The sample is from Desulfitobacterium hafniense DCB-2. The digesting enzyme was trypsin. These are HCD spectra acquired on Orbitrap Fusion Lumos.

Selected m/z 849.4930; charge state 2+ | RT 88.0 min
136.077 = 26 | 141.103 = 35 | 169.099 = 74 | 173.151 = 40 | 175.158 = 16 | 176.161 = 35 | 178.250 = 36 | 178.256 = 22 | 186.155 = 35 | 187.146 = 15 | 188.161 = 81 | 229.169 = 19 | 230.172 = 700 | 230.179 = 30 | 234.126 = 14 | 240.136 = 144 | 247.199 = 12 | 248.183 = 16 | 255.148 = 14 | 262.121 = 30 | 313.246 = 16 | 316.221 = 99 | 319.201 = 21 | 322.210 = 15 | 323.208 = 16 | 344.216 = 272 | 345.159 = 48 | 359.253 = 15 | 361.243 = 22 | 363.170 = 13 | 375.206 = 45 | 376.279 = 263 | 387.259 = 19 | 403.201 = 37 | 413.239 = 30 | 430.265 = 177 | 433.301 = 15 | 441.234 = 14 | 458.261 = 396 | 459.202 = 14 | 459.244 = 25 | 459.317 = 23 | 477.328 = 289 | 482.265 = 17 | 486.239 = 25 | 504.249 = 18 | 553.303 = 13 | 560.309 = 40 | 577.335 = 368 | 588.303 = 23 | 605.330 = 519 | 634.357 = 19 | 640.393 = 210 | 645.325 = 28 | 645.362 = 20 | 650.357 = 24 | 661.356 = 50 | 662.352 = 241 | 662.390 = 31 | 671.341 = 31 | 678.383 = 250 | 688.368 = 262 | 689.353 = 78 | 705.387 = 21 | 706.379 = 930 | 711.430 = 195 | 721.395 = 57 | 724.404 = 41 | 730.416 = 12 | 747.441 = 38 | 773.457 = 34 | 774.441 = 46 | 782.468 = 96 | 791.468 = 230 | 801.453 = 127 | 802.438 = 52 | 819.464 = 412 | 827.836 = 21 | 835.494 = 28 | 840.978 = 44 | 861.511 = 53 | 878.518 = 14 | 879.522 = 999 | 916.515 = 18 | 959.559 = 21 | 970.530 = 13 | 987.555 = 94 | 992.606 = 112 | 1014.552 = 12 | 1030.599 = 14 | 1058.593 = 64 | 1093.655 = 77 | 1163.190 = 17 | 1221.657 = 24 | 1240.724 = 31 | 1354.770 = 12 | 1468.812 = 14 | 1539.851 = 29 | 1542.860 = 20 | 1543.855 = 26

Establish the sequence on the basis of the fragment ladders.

Taking the precursor at m/z 849.4930 with its charge of 2+, we get a neutral mass of 1696.971 Da.

y ions, from the C-terminus, starting at water plus a proton (19.018):
y1 376.279: +357.261 = K(+229.16)
y2 477.328: +101.049 = T
y3 640.393: +163.065 = Y
y4 711.430: +71.037 = A
y5 782.468: +71.038 = A
y6 879.522: +97.054 = P
y7 992.606: +113.084 = L/I
y8 1093.655: +101.049 = T
y9 1240.724: +147.069 = F
y10 1354.770: +114.046 = N
Step from the last y ion to MH+: 343.21 = N with the terminal +229.16

In the b series, reading runs from the N-terminus and begins at a proton (1.007):
b1 344.216: +343.209 = N with the terminal +229.16
b2 458.261: +114.045 = N
b3 605.330: +147.069 = F
b4 706.379: +101.049 = T
b5 819.464: +113.085 = L/I
b6 916.515: +97.051 = P
b7 987.555: +71.040 = A
b8 1058.593: +71.038 = A
b9 1221.657: +163.064 = Y
The last b ion falls 458.31 short of MH+ minus water, which corresponds to a gap (could be K(+229.16) + T, in either order)

[+229.1629]-NNFTIPAAYTK[+229.1629] is the matched peptide, and its calculated mass is 1696.955 Da. Caveat: nothing in these steps tells L from I.

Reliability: very high, 99%
Annotation: 879.52 [y6], 706.38 [b4], 230.17 [intact tag], 605.33 [b3], 819.46 [b5], 458.26 [b2], 577.34 [a3], 477.33 [y2], 344.22 [b1], 376.28 [y1], 688.37 [b4-H2O], 678.38 [a4], 791.47 [a5], 640.39 [y3], 711.43 [y4], 430.27 [a2], 240.14 [internal PAA], 801.45 [b5-H2O], 992.61 [y7], 316.22 [a1], 782.47 [y5], 987.56 [b7], 689.35 [b4-NH3], 1093.66 [y8], 169.10 [internal PA], 1058.59 [b8], 861.51 [y6-H2O], 802.44 [b5-NH3], 345.16 [internal NFT-H2O], 840.98 [parent-NH3 2+], 403.20 [internal PAAY], 141.10 [internal PA-CO], 1240.72 [y9], 262.12 [internal NF], 136.08 [Imm-Y], 1221.66 [b9], 459.32 [y2-H2O], 588.30 [b3-NH3], 959.56 [a7], 504.25 [internal PAAYT], 916.52 [b6], 359.25 [y1-NH3], 1030.60 [a8], 441.23 [b2-NH3], 234.13 [internal NF-CO], 970.53 [b7-NH3], 363.17 [internal NFT], 1354.77 [y10]